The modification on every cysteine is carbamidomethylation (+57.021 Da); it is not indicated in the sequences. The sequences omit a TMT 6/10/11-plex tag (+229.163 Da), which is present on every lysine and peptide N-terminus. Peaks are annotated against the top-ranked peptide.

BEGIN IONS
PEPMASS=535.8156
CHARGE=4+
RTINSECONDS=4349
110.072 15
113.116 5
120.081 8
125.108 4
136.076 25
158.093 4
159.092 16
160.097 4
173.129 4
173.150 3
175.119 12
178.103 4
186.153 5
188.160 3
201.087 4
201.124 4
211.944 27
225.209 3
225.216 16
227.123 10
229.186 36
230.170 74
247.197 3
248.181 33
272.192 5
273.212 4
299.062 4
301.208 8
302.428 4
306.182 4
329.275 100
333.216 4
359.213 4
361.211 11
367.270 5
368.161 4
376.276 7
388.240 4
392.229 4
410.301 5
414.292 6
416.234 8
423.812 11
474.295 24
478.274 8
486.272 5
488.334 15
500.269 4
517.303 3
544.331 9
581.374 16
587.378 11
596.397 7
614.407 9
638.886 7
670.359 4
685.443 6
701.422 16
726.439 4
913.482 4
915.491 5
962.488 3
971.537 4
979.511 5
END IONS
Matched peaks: 136.08 immonium Y, 159.09 immonium W, 230.17 intact tag, 333.22 a1, 361.21 b1, 367.27 y2++, 376.28 y1, 423.81 y3++, 474.30 b2, 488.33 y4++, 581.37 y5++, 587.38 b3, 638.89 y6++, 701.42 b4, 962.49 b6-NH3, 979.51 b6
Rank 1: MLLNYDWELKK (firm)
Elemental formula: C92[13C]12H165N18[15N]3O24S; Intensity explained: 36%; Backbone bonds with an ion: 10 of 10; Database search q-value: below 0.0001; Protein match: Catalase-peroxidase (katG, Q31MN3); Protein positions: 328-338

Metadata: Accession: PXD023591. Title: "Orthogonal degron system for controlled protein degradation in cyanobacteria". Taxonomy: Synechococcus elongatus PCC 7942 = FACHB-805. Conditions of this sample: strain: PCC 7942; method: TMT labelling, nanoLC-MS/MS Q Exactive HF-X, HCD DDA; mixed conditions: uninduced, 2 h induced, 4 h induced degron system (3 replicates each). The protease used was trypsin.